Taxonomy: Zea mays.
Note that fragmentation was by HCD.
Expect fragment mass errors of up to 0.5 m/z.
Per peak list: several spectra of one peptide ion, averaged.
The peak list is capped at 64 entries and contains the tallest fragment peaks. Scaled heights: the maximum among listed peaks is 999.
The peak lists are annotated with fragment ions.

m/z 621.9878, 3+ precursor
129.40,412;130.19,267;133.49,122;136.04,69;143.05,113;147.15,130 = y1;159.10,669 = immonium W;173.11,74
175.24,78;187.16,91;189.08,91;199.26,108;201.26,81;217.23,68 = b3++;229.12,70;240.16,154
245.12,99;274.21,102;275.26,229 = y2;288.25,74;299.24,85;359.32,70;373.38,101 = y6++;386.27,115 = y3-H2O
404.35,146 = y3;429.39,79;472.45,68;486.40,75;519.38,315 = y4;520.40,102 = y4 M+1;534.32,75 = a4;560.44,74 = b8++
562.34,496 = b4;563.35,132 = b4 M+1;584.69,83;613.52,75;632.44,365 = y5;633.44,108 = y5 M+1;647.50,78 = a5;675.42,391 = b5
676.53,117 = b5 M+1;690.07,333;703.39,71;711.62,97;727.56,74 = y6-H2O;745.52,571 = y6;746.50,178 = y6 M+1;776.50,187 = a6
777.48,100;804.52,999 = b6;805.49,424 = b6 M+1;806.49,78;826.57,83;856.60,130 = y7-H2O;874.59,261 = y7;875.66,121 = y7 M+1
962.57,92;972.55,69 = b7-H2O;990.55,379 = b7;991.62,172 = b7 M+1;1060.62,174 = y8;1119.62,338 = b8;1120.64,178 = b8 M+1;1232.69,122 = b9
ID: ERFEIEWELIDEKK
Match confidence: 95%
Molecular formula: C85H130N20O27; Monoisotopic mass: 1862.9414 Da; Residues whose order the peaks leave open: E1-F3